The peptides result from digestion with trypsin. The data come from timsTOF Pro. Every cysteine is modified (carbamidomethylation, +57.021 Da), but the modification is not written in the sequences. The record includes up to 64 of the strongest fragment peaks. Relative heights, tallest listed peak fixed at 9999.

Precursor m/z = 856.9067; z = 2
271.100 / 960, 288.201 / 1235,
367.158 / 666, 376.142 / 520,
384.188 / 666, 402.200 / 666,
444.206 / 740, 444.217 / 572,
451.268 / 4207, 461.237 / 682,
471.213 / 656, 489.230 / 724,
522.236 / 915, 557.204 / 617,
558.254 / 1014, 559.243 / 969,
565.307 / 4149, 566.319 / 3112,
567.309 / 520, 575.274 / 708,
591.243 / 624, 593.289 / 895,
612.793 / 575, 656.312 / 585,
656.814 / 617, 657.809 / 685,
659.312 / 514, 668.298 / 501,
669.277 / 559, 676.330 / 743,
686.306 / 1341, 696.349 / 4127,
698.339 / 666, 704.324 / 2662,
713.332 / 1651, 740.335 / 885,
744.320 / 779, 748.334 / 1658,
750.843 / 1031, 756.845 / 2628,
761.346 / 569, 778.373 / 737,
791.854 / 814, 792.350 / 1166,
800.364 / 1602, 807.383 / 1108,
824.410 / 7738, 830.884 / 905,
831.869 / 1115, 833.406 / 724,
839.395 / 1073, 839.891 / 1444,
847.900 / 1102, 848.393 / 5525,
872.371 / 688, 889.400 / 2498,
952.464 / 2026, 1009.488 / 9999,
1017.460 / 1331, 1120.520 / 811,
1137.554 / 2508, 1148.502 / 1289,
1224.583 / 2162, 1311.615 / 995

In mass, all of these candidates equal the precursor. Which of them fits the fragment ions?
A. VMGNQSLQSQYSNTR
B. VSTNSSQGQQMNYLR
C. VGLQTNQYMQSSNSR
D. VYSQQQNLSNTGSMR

Option B: VSTNSSQGQQMNYLR. Matching b and y ions: 4 for A, 21 for B, 1 for C and 2 for D.

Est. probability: 0.99
Fragment annotation: y(2) +LR = 288.201; y(3) +Y = 451.268; y(4) +N = 565.307; y(5) +M = 696.349; y(6) +Q = 824.410; y(7) +Q = 952.464; y(8) +G = 1009.488; y(9) +Q = 1137.554; y(10) +S = 1224.583; y(10)++ = 612.793; y(11) +S = 1311.615; y(11)++ = 656.312; y(12)++ +N = 713.332; y(14)++ +ST = 807.383; b(4) = 402.200; b(5) +S = 489.230; b(7) +SQ = 704.324; b(8) +G = 761.346; b(9) +Q = 889.400; b(10) +Q = 1017.460; b(11) +M = 1148.502; y(9)-NH3 = 1120.520; b(4)-H2O = 384.188; b(5)-H2O = 471.213; b(6)-H2O = 558.254; b(6)-NH3 = 559.243; b(7)-H2O = 686.306; b(8)-NH3 = 744.320; b(9)-NH3 = 872.371; a(5) = 461.237; a(7) = 676.330; precursor-H2O++ = 847.900; precursor-NH3++ = 848.393; internal MNYL = 522.236; y(11)++ isotope = 656.814